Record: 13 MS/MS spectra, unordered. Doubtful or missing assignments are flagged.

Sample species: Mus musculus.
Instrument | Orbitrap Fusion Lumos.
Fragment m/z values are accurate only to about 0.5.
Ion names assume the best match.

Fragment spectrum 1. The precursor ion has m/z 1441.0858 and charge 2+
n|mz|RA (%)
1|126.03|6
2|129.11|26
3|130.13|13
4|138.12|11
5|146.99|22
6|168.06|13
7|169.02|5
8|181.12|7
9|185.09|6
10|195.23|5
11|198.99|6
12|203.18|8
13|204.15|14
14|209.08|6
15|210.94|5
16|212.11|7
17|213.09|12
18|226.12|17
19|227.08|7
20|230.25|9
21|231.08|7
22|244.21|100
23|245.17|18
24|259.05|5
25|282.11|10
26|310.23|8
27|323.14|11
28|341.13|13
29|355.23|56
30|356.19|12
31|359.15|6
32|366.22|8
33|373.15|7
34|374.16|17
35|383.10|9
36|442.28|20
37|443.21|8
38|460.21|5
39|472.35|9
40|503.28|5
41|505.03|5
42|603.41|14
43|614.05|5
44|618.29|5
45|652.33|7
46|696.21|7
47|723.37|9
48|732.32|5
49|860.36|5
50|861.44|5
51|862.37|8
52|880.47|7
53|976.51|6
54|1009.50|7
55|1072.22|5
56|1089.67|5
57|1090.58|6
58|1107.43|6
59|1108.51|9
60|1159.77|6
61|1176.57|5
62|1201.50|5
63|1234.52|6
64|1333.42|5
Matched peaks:
mz,ion
129.11,y1-H2O
146.99,y1
203.18,a2
213.09,b2-H2O
226.12,y2-H2O
244.21,y2
341.13,b3-H2O
355.23,y3-H2O
356.19,y3-H2O iso1
359.15,b3
373.15,y3
442.28,b4-H2O
460.21,b4
472.35,y4
603.41,y5
652.33,b6-H2O
723.37,b7-H2O
732.32,y6
861.44,y7
976.51,y8
1089.67,b10-H2O
1090.58,b10-NH3
1107.43,b10
1176.57,b11-H3PO4
1234.52,y10
Putative peptide: ETQTPLATHQS(+79.97)EEDEEDEEMVEPK
Conf.: high
Other candidates: ETQTPLAT(+79.97)HQSEEDEEDEEMVEPK (very low)
Share of listed intensity explained: 56%; Backbone bonds with an ion: 12 of 23; Protein's organism: Mus musculus

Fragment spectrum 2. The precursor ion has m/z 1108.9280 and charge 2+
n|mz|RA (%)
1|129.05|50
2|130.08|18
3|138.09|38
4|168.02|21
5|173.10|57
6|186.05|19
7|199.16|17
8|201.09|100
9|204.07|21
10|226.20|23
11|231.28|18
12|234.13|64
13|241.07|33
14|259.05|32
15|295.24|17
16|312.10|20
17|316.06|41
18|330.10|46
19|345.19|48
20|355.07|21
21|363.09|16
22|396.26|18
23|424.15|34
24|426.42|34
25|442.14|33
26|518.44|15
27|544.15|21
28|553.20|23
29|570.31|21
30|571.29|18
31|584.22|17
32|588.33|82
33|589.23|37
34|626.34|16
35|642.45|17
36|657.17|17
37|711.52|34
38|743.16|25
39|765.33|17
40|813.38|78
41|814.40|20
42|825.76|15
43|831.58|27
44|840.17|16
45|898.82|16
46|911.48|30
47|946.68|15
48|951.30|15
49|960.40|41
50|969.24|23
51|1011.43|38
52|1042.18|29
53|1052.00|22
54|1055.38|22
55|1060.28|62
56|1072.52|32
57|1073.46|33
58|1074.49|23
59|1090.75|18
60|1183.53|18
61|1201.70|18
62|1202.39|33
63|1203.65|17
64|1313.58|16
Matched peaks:
mz,ion
129.05,y1-H2O
173.10,a2
201.09,b2
234.13,y2
312.10,b3-H2O
330.10,b3
345.19,y3-H2O
363.09,y3
570.31,y5-H2O
588.33,y5
589.23,y5 iso1
813.38,y7-H3PO4
814.40,y7-H3PO4 iso1
911.48,y7
1060.28,parent-H3PO4++
1072.52,y10-H3PO4
1073.46,y19++
Putative peptide: AEEEGGSEEEGSDRS(+79.97)PQESK
Conf.: high
Other candidates: AEEEGGSEEEGS(+79.97)DRSPQESK (very low)
Share of listed intensity explained: 42%; Backbone bonds with an ion: 7 of 19; Protein's organism: Mus musculus

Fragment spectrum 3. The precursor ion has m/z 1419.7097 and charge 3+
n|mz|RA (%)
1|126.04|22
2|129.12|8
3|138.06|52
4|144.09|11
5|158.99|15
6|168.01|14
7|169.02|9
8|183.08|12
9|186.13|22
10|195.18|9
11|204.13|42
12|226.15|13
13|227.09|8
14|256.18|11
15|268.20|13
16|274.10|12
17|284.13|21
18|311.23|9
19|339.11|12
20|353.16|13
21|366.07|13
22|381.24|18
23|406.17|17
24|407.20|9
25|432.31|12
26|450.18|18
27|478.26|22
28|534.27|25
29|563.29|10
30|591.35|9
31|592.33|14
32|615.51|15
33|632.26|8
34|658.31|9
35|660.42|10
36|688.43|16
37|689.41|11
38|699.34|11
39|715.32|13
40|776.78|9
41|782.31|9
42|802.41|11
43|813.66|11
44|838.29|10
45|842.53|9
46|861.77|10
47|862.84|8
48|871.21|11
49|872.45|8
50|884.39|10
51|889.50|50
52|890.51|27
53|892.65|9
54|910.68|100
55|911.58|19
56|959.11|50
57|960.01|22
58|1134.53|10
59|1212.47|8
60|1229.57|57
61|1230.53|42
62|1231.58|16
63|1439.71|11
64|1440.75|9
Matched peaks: none
Putative peptide: no peptide assigned

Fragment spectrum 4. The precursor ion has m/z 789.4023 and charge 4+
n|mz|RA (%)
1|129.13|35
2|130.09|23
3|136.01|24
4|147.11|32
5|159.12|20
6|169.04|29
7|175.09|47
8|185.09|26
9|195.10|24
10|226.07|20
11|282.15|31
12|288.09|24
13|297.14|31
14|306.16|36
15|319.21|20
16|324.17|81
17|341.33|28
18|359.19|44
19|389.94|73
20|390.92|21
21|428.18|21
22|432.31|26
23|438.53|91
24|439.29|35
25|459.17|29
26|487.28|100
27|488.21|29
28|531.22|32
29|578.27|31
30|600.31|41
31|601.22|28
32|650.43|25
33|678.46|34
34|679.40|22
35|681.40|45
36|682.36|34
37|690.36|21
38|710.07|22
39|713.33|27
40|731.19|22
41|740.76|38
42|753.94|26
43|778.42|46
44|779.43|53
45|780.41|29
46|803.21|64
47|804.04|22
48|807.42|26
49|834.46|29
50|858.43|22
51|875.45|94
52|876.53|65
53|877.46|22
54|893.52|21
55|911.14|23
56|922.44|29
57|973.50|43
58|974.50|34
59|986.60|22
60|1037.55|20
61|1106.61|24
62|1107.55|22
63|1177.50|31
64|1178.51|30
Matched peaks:
mz,ion
136.01,Imm-Y
159.12,a2
175.09,y1
306.16,b3-H2O
324.17,b3
341.33,y7-H3PO4++ or y3-H2O
359.19,y3
428.18,y4-H3PO4
487.28,b4
488.21,b4 iso1
578.27,b11++
600.31,b5
681.40,y7-H3PO4
682.36,y6
778.42,y8-H3PO4
779.43,y7
780.41,y7 iso1
803.21,b15++
858.43,y8-H2O
875.45,y9-H3PO4
922.44,y18++
973.50,y9
974.50,y9 iso1
Putative peptide: VSHYIINSSGPRPPVPPSPAQPPPGVS(+79.97)PSR
Conf.: very high
Other candidates: none close
Share of listed intensity explained: 45%; Backbone bonds with an ion: 11 of 29; Protein's organism: Mus musculus

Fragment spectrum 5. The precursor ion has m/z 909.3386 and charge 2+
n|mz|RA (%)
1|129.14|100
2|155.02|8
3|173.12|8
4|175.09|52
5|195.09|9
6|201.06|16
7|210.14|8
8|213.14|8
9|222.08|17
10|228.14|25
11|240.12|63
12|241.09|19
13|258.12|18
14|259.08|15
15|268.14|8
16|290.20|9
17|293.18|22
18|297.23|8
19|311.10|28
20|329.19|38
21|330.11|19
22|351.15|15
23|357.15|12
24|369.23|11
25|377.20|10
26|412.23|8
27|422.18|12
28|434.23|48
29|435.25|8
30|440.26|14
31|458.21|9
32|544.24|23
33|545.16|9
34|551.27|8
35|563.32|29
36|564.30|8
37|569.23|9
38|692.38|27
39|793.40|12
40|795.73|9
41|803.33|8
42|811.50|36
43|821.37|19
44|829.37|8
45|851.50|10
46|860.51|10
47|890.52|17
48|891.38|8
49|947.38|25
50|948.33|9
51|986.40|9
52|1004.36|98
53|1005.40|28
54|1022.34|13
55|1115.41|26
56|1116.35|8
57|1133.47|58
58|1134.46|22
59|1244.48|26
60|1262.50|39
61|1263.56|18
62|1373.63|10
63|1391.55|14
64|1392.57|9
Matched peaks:
mz,ion
175.09,y1
240.12,b2-H2O
258.12,b2
290.20,y2
311.10,b3-H2O
329.19,b3
377.20,y3
434.23,y4
435.25,y4 iso1
440.26,b4-H2O
458.21,b4
563.32,y5
564.30,y5 iso1
569.23,b5-H2O
692.38,y6
803.33,y7-H2O
821.37,y7
860.51,parent-H3PO4++
890.52,y8-H3PO4
891.38,y8-H3PO4 iso1
947.38,y9-H3PO4
948.33,y9-H3PO4 iso1
1004.36,y10-H3PO4
1005.40,y10-H3PO4 iso1
1133.47,y11-H3PO4
1134.46,y11-H3PO4 iso1
1262.50,y12-H3PO4
1263.56,y12-H3PO4 iso1
1391.55,y13-H3PO4
1392.57,y13-H3PO4 iso1
Putative peptide: EKAEEEGGS(+79.97)EEEGSDR
Conf.: very high
Other candidates: none close
Share of listed intensity explained: 58%; Backbone bonds with an ion: 10 of 15; Protein's organism: Mus musculus

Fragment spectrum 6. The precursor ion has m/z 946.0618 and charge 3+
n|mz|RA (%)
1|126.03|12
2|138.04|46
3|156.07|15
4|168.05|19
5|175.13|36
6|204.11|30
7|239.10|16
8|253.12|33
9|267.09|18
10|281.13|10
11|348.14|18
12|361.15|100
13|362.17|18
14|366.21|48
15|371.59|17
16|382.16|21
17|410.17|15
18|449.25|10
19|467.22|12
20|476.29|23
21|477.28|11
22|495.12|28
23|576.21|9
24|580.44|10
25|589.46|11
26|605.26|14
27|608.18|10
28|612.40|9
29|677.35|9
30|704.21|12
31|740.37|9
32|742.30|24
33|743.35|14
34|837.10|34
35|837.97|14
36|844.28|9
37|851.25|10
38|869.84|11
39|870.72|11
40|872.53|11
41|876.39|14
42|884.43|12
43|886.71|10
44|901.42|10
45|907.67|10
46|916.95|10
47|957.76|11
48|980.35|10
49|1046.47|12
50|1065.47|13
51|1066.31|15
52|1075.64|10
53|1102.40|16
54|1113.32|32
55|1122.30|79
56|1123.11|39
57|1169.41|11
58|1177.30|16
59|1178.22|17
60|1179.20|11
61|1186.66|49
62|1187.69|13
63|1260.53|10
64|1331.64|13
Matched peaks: none
Putative peptide: none found

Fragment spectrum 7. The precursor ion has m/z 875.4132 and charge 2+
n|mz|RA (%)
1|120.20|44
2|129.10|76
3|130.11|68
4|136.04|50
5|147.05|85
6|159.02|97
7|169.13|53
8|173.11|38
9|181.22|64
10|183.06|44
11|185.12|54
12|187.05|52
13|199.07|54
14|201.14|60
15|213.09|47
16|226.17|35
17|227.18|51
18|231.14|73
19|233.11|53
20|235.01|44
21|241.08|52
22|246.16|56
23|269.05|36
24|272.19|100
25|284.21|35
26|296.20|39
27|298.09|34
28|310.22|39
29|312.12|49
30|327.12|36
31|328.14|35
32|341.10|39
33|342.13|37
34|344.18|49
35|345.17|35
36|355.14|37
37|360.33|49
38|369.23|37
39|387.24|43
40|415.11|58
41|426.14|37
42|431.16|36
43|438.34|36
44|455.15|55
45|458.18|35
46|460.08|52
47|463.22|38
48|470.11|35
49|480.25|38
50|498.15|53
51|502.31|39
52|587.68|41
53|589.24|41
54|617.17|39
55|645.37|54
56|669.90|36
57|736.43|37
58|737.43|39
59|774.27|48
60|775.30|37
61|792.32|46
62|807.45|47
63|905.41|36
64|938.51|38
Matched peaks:
mz,ion
129.10,y1-H2O
147.05,y1
159.02,b2
246.16,y2
272.19,b3
502.31,b5-H3PO4
589.24,y5
736.43,y6
807.45,y7
938.51,y8
Putative peptide: TGLFT(+79.97)PDMAFETIVK
Conf.: very high
Other candidates: none close
Share of listed intensity explained: 20%; Backbone bonds with an ion: 8 of 14; Protein's organism: Mus musculus

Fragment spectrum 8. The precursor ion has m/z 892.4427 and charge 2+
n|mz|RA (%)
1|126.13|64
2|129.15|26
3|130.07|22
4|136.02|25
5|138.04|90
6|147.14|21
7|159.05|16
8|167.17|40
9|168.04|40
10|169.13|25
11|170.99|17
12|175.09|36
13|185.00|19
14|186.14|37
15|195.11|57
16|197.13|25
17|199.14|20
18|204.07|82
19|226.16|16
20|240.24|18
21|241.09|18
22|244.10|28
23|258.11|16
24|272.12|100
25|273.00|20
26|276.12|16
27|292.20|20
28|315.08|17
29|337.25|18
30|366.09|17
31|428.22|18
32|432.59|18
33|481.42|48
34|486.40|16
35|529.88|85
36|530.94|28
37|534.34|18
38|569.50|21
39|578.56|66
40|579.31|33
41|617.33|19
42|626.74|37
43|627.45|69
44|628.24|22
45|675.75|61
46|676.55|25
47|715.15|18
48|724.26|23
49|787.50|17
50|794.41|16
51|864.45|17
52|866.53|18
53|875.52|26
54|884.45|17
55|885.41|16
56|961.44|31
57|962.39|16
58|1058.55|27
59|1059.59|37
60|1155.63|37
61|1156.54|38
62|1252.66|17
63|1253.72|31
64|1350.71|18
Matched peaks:
mz,ion
175.09,y1
240.24,b3
272.12,y2
337.25,b4
428.22,y4-H3PO4
529.88,y10-H3PO4++
578.56,y11-H3PO4++ or y10++
627.45,y11++
675.75,y12++ or y13-H3PO4++
724.26,y13++ or y14-H3PO4++
794.41,a9
864.45,y8-H3PO4
961.44,y9-H3PO4
1058.55,y10-H3PO4
1059.59,y9
1155.63,y11-H3PO4
1156.54,y10
1252.66,y12-H3PO4
1253.72,y11
1350.71,y12
Putative peptide: AAPPPPPPPPPLESS(+79.97)PR
Conf.: moderate
Other candidates: AAPPPPPPPPPLES(+79.97)SPR (very low)
Protein's organism: Mus musculus

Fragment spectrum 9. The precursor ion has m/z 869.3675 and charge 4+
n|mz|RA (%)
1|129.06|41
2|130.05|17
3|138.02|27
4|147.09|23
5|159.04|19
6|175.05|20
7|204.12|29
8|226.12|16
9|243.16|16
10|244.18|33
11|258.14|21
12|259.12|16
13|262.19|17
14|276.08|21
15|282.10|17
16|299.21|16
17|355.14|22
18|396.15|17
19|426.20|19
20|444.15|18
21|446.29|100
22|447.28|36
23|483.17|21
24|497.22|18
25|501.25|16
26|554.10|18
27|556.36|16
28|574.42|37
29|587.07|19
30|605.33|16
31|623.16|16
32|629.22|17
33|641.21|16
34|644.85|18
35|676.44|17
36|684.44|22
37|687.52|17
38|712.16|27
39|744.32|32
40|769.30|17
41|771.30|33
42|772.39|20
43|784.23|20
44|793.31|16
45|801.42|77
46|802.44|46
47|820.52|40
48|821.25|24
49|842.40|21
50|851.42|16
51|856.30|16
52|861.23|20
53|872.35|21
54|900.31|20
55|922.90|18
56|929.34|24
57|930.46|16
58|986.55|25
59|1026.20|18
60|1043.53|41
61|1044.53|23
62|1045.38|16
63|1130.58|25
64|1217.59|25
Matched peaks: none
Putative peptide: unknown

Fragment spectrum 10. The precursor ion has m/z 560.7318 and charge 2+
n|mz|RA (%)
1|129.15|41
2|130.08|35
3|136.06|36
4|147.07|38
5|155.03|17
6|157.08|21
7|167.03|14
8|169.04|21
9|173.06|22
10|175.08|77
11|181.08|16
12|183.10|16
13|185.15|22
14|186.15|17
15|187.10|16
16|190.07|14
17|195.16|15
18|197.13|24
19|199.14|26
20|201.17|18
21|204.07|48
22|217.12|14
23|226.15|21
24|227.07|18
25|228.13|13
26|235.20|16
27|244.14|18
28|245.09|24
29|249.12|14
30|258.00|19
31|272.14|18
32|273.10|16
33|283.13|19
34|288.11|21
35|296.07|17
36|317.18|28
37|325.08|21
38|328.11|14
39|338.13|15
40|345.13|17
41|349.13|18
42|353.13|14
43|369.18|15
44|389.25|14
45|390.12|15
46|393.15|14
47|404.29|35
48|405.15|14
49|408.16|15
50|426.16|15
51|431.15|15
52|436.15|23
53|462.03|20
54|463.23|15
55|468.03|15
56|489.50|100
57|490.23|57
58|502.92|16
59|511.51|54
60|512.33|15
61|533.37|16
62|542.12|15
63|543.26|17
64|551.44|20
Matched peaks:
mz,ion
129.15,y1-H2O
147.07,y1
204.07,y2
217.12,a2
245.09,b2
317.18,y3
404.29,y4
511.51,parent-H3PO4++
Putative peptide: EDSGT(+79.97)FSLGK
Conf.: moderate
Other candidates: EDS(+79.97)GTFSLGK (very low)
Protein's organism: Mus musculus

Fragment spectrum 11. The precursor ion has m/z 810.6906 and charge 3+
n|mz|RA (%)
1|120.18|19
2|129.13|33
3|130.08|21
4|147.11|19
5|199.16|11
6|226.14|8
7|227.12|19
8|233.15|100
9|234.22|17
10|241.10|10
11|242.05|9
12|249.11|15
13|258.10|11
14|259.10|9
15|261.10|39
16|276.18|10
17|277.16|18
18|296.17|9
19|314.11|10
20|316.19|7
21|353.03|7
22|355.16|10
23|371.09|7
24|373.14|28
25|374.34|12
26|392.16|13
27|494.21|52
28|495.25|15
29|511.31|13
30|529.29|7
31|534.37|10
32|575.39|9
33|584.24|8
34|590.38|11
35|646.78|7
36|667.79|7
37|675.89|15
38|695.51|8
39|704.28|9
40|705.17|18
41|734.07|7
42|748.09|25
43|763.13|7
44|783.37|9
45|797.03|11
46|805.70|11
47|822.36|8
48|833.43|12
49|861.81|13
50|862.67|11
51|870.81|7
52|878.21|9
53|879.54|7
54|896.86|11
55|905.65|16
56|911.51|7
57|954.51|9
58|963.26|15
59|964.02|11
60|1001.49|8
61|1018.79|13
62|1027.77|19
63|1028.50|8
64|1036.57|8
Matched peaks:
mz,ion
120.18,Imm-F
129.13,y1-H2O
147.11,y1
233.15,a2
258.10,y2-H2O
261.10,b2
276.18,y2
314.11,y5++
355.16,y3-H2O
373.14,y3
529.29,y5-H3PO4
584.24,y12-H3PO4++
705.17,y14++
734.07,y15++
805.70,y17++
870.81,y20-H3PO4++
963.26,y21++
1036.57,y23-H3PO4++
Putative peptide: LFEDSGGNSGGSGGGGRPTLSS(+79.97)PEK
Conf.: moderate
Other candidates: LFEDSGGNSGGSGGGGRPTLS(+79.97)SPEK (very low)
Protein's organism: Mus musculus

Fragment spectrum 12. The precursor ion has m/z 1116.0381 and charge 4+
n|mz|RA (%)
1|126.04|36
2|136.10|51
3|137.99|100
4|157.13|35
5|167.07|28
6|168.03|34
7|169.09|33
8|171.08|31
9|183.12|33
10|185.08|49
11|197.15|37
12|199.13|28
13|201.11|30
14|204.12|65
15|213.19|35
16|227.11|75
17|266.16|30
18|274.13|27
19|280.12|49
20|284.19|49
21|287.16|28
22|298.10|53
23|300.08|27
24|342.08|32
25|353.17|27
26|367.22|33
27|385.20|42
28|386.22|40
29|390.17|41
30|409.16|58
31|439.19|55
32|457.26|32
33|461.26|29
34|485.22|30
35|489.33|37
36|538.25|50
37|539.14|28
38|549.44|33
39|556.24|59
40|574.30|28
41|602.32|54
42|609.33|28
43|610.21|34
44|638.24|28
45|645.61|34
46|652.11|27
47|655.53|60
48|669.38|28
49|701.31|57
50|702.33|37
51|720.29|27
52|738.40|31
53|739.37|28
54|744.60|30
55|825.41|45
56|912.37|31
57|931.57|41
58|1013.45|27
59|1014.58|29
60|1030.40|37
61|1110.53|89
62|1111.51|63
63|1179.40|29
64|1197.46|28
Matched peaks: none
Putative peptide: none found

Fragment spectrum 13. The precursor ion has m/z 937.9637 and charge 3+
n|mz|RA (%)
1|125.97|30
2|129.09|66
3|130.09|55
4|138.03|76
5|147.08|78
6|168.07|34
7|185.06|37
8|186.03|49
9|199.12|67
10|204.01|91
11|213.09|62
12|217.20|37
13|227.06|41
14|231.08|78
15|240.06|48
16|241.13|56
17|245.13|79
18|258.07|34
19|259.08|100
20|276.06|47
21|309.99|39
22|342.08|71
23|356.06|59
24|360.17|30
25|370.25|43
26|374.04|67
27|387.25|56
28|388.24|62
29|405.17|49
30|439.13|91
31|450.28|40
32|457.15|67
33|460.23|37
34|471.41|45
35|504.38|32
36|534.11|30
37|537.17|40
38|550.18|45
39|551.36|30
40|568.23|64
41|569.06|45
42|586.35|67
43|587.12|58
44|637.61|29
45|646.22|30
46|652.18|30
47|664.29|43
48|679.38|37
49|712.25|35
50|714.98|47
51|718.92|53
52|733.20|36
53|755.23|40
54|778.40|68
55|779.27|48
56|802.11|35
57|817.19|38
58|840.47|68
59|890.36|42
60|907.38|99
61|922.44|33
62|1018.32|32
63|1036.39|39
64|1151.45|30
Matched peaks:
mz,ion
129.09,y1-H2O
147.08,y1
231.08,a2
259.08,b2
276.06,y2
405.17,y3
457.15,b4-H3PO4
534.11,y4
646.22,y5-NH3
778.40,y6
907.38,y7
1036.39,y8
1151.45,y9
Putative peptide: EES(+79.97)EEEEEDDEDDDEEDEEEEK picked at isotope +1
Conf.: very high
Other candidates: none close
Share of listed intensity explained: 24%; Backbone bonds with an ion: 9 of 21; Protein's organism: Mus musculus